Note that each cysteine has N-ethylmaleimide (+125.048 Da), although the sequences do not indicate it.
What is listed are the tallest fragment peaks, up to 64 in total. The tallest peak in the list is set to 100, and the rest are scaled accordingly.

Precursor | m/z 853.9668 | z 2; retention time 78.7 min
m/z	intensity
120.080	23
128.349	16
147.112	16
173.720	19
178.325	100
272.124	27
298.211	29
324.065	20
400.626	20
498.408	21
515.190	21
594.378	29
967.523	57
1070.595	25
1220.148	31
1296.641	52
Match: LAILTCPFEPPRPK
Est. probability: 90%
Other candidates: none found
Modifications: only the fixed ones
Elemental formula: C80H127N19O20S
Calculated monoisotopic mass: 1705.9225 Da
Error: -2.1 ppm
Explained intensity: 41%
Cleavages seen: 5 of 13
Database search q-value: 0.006
What each peak is:
967.52	y_8+
1296.64	y_10+
594.38	y_5+
298.21	b_3+
120.08	F immonium
147.11	y_1+

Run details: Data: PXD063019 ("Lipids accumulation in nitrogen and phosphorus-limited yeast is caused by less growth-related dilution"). Species in the dataset: Yarrowia lipolytica and Rhodotorula toruloides. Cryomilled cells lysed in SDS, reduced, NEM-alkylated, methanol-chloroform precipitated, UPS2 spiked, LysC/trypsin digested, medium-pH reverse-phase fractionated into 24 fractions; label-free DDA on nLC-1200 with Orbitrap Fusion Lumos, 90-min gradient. Digestion of the proteins employed trypsin. Frag. method: HCD.